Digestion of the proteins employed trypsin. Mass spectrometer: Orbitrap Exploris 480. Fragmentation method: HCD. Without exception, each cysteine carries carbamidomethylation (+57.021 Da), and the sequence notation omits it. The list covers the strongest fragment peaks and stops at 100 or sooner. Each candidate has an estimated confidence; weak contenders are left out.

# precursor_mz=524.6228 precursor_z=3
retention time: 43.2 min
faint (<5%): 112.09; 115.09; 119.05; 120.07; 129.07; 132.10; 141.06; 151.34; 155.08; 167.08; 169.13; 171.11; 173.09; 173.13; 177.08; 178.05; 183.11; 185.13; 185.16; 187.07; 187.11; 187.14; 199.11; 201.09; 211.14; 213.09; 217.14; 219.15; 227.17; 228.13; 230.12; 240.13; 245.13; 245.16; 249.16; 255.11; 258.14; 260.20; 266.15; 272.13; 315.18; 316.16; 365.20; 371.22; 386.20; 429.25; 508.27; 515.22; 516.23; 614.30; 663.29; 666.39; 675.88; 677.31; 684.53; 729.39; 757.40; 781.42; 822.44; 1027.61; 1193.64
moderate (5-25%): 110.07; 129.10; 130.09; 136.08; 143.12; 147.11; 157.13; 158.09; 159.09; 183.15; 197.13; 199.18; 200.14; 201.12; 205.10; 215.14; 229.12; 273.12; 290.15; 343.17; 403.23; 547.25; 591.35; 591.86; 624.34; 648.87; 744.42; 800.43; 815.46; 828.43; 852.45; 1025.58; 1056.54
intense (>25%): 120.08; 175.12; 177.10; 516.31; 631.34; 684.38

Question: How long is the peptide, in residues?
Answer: It has 14 residues.

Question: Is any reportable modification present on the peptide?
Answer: No modification to report.

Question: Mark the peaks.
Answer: 175.12 [y1]; 290.15 [y2]; 403.23 [y3]; 516.31 [y4]; 631.34 [y5]; 744.42 [y6]; 815.46 [y7]; 1025.58 [y9]; 591.35 [y10 2+]; 648.87 [y11 2+]; 684.38 [y12 2+]; 205.10 [b2]; 547.25 [b5]; 757.40 [b7]; 828.43 [b8]; 1056.54 [b10]; 158.09 [y1-NH3]; 272.13 [y2-H2O]; 273.12 [y2-NH3]; 386.20 [y3-NH3]; 614.30 [y5-NH3]; 675.88 [y12-NH3 2+]; 177.10 [a2]; 800.43 [a8]; 157.13 [int(IA-CO)]; 183.15 [int(PI-CO)]; 185.13 [int(IA)]; 187.07 [int(AD)]; 199.18 [int(II-CO)]; 201.12 [int(LD-CO)]; 211.14 [int(PI)]; 227.17 [int(II)]; 229.12 [int(LD)]; 343.17 [int(ADR)]; 112.09 [immonium R-NH3]; 120.08 [immonium F]

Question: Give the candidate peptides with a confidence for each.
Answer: GFADRPIALDIIDR (prob. 99%)

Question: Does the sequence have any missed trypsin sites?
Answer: Missed cleavages: none.